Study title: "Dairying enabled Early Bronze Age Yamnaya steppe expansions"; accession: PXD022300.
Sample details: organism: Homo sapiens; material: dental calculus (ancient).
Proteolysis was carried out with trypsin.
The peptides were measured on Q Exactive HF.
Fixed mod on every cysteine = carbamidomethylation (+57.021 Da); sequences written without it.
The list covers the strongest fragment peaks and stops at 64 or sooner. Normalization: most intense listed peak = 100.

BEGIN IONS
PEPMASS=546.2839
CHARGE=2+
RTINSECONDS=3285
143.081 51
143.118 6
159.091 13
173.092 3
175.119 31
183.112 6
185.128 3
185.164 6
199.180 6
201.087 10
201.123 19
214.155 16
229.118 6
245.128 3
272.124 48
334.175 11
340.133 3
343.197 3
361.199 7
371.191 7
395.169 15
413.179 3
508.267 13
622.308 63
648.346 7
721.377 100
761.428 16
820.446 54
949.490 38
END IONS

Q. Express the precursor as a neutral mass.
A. 1090.553 Da, the result of (m/z minus 1.00728) times 2.

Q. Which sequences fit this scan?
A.
  AAEVVNFWR: secure

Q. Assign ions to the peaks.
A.
* 143.081 = b(2)
* 159.091 = Imm-W
* 173.092 = AE-CO internal
* 175.119 = y(1)
* 201.087 = AE internal
* 201.123 = EV-CO internal
* 229.118 = EV internal
* 272.124 = b(3)
* 343.197 = a(4)
* 361.199 = y(2)
* 371.191 = b(4)
* 508.267 = y(3)
* 622.308 = y(4)
* 721.377 = y(5)
* 820.446 = y(6)
* 949.490 = y(7)